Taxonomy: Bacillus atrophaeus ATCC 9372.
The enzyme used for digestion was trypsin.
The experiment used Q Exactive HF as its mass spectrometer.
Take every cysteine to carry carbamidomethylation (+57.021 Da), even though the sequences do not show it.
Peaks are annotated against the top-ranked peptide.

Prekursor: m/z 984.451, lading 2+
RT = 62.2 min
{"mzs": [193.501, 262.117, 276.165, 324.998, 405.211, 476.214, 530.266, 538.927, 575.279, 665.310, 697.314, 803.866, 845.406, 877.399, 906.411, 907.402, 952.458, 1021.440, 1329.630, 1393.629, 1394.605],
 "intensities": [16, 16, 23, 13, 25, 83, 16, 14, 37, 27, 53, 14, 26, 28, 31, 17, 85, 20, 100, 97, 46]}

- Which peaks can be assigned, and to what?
    276.165 y2 +TR
  405.211 y3 +E
  906.411 y8
  1021.440 y9 +D
  1393.629 y12 +PM(ox)K
  697.314 y12++
  803.866 y14++ +NV
  877.399 y15++ +F
  476.214 b4
  575.279 b5 +V
  845.406 y15-CH4SO++
  1329.630 b12-H2O
  665.310 b12-H2O++
  262.117 int FN

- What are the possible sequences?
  {"VDFNVPM(ox)KDGEVTDETR": "very high"}

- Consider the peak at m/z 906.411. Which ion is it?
  Identity of m/z 906.411: y8 - the last 8 residues (GEVTDETR), charge 1+.

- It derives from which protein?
  Phosphoglycerate kinase (pgk, A0ABM5M189), residues 20 to 36.